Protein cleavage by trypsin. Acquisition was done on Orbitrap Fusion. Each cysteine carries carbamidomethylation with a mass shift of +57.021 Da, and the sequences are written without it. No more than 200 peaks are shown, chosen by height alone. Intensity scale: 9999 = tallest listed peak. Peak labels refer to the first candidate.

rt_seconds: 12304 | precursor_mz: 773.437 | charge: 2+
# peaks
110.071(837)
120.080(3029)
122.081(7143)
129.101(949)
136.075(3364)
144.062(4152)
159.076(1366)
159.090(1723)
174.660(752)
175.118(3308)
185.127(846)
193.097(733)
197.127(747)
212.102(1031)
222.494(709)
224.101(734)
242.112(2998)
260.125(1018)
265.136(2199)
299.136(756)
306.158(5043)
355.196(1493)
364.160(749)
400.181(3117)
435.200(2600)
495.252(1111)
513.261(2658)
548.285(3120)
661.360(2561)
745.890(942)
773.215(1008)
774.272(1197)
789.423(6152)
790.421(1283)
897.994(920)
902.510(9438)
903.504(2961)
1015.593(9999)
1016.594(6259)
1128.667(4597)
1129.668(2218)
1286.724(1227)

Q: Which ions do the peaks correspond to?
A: y1 = 175.118, y2 = 306.158, y3 = 435.200, y4 = 548.285, y6 = 789.423, y7 = 902.510, y8 = 1015.593, y9 = 1128.667, b2 = 159.076, b3 = 260.125, b3-H2O = 242.112, b4-H2O = 299.136, b5-H2O = 400.181, b6-H2O = 513.261, y6 iso1 = 790.421, y8 iso1 = 1016.594, y9 iso1 = 1129.668

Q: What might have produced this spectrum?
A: GTTGTILLQLLEMR
Probability correct: 99%

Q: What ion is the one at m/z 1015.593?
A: That's y8 at m/z 1015.593, in other words the last 8 residues (LLQLLEMR), charge 1+.

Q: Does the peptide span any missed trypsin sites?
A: It has none.